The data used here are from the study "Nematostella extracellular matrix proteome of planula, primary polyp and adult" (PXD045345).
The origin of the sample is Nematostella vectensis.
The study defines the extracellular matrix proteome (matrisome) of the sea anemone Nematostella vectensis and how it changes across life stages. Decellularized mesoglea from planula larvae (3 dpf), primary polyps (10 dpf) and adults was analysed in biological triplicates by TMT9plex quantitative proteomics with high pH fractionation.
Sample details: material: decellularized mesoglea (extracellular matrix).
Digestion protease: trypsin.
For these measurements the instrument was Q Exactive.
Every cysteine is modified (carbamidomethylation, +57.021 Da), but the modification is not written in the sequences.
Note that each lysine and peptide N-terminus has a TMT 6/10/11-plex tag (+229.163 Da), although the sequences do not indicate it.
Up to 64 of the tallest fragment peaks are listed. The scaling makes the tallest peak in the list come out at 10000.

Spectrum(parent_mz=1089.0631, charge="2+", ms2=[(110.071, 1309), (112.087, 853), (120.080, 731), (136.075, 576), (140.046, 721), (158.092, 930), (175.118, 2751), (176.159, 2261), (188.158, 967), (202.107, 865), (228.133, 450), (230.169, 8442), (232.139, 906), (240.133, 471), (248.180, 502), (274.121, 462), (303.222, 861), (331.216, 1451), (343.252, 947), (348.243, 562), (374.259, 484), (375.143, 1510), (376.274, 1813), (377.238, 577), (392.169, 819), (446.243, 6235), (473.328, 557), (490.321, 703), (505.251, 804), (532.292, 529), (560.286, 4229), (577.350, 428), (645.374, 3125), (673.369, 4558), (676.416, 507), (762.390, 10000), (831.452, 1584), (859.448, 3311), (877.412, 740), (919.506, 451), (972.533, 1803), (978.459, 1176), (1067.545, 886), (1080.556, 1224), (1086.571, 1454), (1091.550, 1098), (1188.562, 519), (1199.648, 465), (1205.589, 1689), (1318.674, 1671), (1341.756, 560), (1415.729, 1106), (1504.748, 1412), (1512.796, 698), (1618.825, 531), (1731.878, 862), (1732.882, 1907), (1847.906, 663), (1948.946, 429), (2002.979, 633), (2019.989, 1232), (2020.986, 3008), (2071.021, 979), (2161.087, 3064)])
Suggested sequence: TDNLWLNLTDGSILCGR
Posterior probability: 99%
Mods: only the fixed ones
Chemical formula: C91[13C]4H154N25[15N]O30S
Intensity explained: 70%
Bond coverage: 14 of 16
Organism: Nematostella vectensis
Matched peaks: 112.087 R-NH3 immonium | 158.092 y1-NH3 | 175.118 y1 | 228.133 int(NL) | 230.169 cleaved tag | 232.139 y2 | 274.121 int(LC) | 303.222 a1 | 331.216 b1 | 375.143 y3-NH3 | 392.169 y3 | 446.243 b2 | 505.251 y4 | 532.292 a3 | 560.286 b3 | 645.374 a4 | 673.369 b4 | 762.390 y7 | 831.452 a5 | 859.448 b5 | 877.412 y8 | 972.533 b6 | 978.459 y9 | 1080.556 p-NH3++ | 1086.571 b7 | 1091.550 y10 | 1188.562 y11-NH3 | 1199.648 b8 | 1205.589 y11 | 1318.674 y12 | 1415.729 b10 | 1504.748 y13 | 1731.878 y15